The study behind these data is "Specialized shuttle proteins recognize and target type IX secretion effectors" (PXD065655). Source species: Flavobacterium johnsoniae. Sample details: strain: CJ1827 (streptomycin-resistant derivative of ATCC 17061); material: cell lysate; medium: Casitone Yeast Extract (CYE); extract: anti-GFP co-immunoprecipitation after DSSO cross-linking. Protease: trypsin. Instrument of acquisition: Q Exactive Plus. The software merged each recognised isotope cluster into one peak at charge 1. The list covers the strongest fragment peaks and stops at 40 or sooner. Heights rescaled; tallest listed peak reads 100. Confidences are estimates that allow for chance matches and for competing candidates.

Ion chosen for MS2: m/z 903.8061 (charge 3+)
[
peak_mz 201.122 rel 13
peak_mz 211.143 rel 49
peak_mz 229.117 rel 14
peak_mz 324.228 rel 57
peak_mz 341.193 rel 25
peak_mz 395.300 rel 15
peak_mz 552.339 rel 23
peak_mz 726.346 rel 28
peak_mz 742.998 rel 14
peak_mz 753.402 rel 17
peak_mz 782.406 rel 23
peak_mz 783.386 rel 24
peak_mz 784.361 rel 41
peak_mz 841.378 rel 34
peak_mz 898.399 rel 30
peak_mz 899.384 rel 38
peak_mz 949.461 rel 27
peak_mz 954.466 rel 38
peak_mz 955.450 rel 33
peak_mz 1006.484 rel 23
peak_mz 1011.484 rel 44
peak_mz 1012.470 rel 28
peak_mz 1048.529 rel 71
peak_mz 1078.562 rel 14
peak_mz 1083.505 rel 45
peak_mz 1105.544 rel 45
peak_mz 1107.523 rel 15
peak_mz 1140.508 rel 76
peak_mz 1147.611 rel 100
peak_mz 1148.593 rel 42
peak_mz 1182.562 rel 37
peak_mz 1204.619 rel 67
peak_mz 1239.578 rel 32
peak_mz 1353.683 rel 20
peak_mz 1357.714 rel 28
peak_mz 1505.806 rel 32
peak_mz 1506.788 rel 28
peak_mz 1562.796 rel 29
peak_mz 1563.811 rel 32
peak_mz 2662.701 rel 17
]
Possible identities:
* SKGEE(cam)LFTGVVPILVELDGDVNGHK, 30%
* SKGE(cam)ELFTGVVPILVELDGDVNGHK, 25%
* SK(cam)GEELFTGVVPILVELDGDVNGHK, 10%
* (cam)-SKGEELFTGVVPILVELDGDVNGHK, 5%
The site of the modification is ambiguous.
Precursor neutral mass: 2708.396 Da
Peak assignments (first sequence): 324.228 is PIL internal; 341.193 is y_3; 552.339 is PILVE internal; 726.346 is y_7; 753.402 is y_14++; 841.378 is y_8; 949.461 is b_8; 954.466 is y_9; 1006.484 is b_9; 1078.562 is b_20++; 1083.505 is y_10; 1105.544 is b_10; 1182.562 is y_11; 1204.619 is b_11; 1505.806 is y_14